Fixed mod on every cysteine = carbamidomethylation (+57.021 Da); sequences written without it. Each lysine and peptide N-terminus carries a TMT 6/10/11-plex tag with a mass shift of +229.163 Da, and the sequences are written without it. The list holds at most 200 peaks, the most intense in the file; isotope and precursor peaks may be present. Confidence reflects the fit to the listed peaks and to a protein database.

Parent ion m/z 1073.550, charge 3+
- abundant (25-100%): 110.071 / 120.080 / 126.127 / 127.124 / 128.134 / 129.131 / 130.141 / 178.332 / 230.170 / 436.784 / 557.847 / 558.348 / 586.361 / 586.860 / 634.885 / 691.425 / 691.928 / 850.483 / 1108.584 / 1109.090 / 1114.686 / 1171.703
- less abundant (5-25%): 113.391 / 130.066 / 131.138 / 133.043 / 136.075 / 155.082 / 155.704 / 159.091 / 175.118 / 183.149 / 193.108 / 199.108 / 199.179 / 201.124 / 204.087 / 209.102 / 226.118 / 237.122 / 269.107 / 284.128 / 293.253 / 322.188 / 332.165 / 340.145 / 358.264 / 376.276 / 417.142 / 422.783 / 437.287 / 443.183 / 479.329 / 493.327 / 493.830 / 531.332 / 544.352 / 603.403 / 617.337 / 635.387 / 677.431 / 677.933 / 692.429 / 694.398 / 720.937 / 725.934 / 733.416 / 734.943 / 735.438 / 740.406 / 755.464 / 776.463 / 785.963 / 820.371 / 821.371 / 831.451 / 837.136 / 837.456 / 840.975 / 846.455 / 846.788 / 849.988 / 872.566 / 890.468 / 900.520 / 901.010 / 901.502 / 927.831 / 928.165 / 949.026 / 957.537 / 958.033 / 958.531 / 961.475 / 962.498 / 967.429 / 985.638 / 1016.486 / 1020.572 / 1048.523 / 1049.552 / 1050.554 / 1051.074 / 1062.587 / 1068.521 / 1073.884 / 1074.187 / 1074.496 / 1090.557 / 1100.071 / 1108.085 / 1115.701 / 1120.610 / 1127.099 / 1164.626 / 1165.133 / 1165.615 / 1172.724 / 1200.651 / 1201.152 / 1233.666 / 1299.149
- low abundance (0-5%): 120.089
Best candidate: TLSYPQTNVFVICFSIASPPSYENVR
Posterior probability: 0.90
Formula: C144[13C]4H225N34[15N]O43S | Calculated monoisotopic mass: 3217.6321 Da | Intensity explained: 18% | Protein's organism: Homo sapiens | Order not fixed by the main ion series: T1-S3, P5-T7, N8-V9, F10-A17, P19-V25
Peak annotations:
175.118  y1
961.475  y8
1048.523  y9
1100.071  y19(2+)
531.332  b3
694.398  b4
1020.572  b7
1233.666  b9
332.165  y5-NH3(2+)
120.080  imm. F
133.043  imm. C(cam)
136.075  imm. Y
230.170  intact tag
126.127  reporter
127.124  reporter
128.134  reporter
129.131  reporter
130.141  reporter
131.138  reporter

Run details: Organism: Homo sapiens. Protease: trypsin. The instrument in this experiment was Orbitrap Fusion Lumos; ions were fragmented by HCD.